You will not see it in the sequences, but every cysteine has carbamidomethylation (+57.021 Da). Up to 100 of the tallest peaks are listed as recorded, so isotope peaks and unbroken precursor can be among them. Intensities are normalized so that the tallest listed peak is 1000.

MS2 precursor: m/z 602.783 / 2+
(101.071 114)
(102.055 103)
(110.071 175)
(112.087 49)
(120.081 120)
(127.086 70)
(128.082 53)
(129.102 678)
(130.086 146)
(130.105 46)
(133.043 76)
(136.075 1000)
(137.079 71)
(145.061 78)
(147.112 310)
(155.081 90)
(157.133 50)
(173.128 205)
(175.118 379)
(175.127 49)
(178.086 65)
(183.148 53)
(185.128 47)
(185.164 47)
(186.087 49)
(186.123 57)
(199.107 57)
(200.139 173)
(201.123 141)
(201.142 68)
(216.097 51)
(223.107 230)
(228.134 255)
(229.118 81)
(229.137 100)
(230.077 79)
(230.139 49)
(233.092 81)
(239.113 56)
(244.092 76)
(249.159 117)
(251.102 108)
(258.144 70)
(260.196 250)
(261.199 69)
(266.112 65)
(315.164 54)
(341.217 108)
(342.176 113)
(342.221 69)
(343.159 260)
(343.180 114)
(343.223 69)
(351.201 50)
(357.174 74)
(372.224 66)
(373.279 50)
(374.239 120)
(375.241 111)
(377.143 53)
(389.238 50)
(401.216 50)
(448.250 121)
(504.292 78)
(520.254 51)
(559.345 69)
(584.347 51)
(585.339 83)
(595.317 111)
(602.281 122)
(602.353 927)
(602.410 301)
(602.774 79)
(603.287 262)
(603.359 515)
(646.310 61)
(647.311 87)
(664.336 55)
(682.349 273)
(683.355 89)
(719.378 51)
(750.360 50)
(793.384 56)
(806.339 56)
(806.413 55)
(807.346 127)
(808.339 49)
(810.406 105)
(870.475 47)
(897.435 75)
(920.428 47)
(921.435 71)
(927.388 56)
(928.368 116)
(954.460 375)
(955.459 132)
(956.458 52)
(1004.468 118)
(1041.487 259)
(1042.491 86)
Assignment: YSGSQSFSVSR
ID confidence: confident
Theoretical neutral mass: 1203.5520 Da; Bond coverage: 8 of 10; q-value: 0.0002
Identified fragments: 175.118 -> y1, 448.250 -> y4, 595.317 -> y5, 682.349 -> y6, 810.406 -> y7, 897.435 -> y8, 954.460 -> y9, 1041.487 -> y10, 251.102 -> b2, 664.336 -> y6-H2O, 793.384 -> y7-NH3, 233.092 -> b2-H2O, 377.143 -> b4-H2O, 223.107 -> a2, 101.071 -> imm. Q, 112.087 -> imm. R-NH3, 120.081 -> imm. F, 136.075 -> imm. Y, 137.079 -> imm. Y M+1, 683.355 -> y6 M+1, 955.459 -> y9 M+1, 956.458 -> y9 M+2, 1042.491 -> y10 M+1

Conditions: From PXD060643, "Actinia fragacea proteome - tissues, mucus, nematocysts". The sample comes from Actinia fragacea. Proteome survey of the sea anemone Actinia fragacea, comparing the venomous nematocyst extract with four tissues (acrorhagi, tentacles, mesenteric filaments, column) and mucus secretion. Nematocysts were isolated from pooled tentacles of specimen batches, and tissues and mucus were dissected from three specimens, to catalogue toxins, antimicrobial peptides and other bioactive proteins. Digestion of the proteins employed trypsin. The instrument in this experiment was Q Exactive HF.